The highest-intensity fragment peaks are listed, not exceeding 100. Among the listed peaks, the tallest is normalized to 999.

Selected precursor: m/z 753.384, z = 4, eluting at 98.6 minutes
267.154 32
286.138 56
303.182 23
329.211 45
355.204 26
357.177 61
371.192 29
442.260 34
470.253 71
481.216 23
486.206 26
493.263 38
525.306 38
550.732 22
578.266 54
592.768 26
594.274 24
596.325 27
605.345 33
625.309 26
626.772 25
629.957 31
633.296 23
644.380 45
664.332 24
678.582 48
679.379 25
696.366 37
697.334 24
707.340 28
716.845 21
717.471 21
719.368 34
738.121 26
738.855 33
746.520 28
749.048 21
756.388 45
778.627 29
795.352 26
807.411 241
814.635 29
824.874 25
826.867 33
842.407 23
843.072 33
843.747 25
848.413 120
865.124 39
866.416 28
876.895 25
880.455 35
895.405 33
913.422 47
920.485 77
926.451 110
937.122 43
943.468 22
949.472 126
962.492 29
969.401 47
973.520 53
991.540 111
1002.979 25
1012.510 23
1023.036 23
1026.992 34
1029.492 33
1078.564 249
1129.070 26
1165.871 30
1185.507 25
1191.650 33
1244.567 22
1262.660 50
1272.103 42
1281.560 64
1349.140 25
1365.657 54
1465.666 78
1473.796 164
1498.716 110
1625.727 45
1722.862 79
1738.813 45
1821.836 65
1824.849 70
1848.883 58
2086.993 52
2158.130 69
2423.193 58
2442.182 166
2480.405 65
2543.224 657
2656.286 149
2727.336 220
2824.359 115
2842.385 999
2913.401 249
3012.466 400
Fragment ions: nothing assigned
Candidates: no peptide assigned
Measured neutral mass: 3009.507 Da

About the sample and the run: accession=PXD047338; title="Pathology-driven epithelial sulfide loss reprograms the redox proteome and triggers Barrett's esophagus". The sample derives from Homo sapiens. Conditions of this sample: material: esophageal biopsy. Protease: trypsin. Analysis was carried out on timsTOF Pro 2.